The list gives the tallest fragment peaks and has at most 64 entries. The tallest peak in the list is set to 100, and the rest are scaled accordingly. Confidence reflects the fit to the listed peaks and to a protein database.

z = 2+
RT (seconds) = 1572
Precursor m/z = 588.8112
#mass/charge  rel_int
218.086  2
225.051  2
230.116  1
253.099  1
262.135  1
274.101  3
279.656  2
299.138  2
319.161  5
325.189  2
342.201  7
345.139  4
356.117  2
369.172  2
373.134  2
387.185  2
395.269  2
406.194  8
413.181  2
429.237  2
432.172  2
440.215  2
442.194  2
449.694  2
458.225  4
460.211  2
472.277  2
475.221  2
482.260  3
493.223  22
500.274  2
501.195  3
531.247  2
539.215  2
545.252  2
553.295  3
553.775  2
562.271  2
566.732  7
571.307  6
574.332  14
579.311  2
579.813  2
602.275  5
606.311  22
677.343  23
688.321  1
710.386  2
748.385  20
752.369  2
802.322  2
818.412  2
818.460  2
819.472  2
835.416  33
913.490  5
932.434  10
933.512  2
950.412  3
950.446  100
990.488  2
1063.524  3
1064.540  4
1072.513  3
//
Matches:
1. LIDSAALSSGDK	99%
PTMs: none
Precursor mass error: +3.8 ppm
Explained intensity: 73%
Backbone bonds with an ion: 10 of 11
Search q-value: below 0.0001
Source protein: Xaa-pro dipeptidyl-peptidase (CCNA_02237, A0A0H3CBJ5)
Residues: 80-91
Taxon: Caulobacter vibrioides
Observed mass: 1175.608 Da
Residues the ladder does not order: D11-K12
Peaks accounted for:
mz,ion
230.116,internal SAA
262.135,y2
274.101,internal DSA
319.161,y3
342.201,b3
345.139,internal DSAA
387.185,internal IDSA
406.194,y4
429.237,b4
472.277,a5
475.221,y5-H2O
482.260,b5-H2O
493.223,y5
500.274,b5
553.295,b6-H2O
571.307,b6
579.813,precursor-H2O++
606.311,y6
677.343,y7
748.385,y8
835.416,y9
932.434,y10-H2O
950.446,y10
1063.524,y11

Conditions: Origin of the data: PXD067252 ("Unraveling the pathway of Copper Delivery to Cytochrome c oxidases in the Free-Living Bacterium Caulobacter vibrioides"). Sample from Caulobacter vibrioides NA1000. Sample details: strain: NA1000; material: whole cells. Enzyme: trypsin. The measurements were made on timsTOF Pro.